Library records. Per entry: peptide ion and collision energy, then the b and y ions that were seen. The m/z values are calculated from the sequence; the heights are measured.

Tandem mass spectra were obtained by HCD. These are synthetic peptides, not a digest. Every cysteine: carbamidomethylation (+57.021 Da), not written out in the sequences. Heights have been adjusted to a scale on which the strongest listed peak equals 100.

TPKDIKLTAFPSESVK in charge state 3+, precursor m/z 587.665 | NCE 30
147.113 13 y1
199.108 9 b2
246.181 2 y2
323.674 21 y6²⁺
327.203 5 b3
333.213 7 y3
342.208 5 b6²⁺
397.208 8 y7²⁺
398.750 15 b7²⁺
442.230 15 b4
449.274 10 b8²⁺
462.256 3 y4
484.792 9 b9²⁺
549.288 9 y5
555.314 17 b5
558.327 16 b10²⁺
603.840 4 y11²⁺
606.853 2 b11²⁺
646.341 100 y6
650.369 4 b12²⁺
660.382 6 y12²⁺
683.409 13 b6
714.890 3 b13²⁺
717.896 5 y13²⁺
758.406 5 b14²⁺
781.943 12 y14²⁺
793.409 30 y7
796.493 7 b7
830.469 4 y15²⁺
864.446 27 y8
965.494 21 y9
1078.578 6 y10
1115.646 3 b10

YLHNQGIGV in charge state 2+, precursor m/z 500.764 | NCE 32
118.086 34 y1
175.108 100 y2
277.155 2 b2
288.192 3 y3
328.661 2 b5²⁺
345.213 1 y4
357.172 6 b6²⁺
362.690 4 y7²⁺
414.214 25 b3
528.257 11 b4
656.315 13 b5
713.337 89 b6
724.374 3 y7
826.421 32 b7
883.442 14 b8

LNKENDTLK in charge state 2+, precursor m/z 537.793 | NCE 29
147.113 43 y1
228.134 35 b2
260.197 5 y2
356.229 4 b3
361.245 23 y3
424.230 60 y7²⁺
481.251 100 y8²⁺
485.272 6 b4
590.314 25 y5
714.342 14 b6
719.357 70 y6
815.389 11 b7
847.452 77 y7
928.473 5 b8
961.495 18 y8

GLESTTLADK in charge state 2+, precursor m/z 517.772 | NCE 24
147.113 4 y1
171.113 100 b2
262.140 11 y2
300.155 24 b3
324.682 2 y6²⁺
333.177 21 y3
387.187 7 b4
432.719 22 y8²⁺
446.261 11 y4
488.235 2 b5
489.261 4 y9²⁺
547.309 18 y5
589.283 2 b6
648.356 22 y6
735.388 80 y7
864.431 100 y8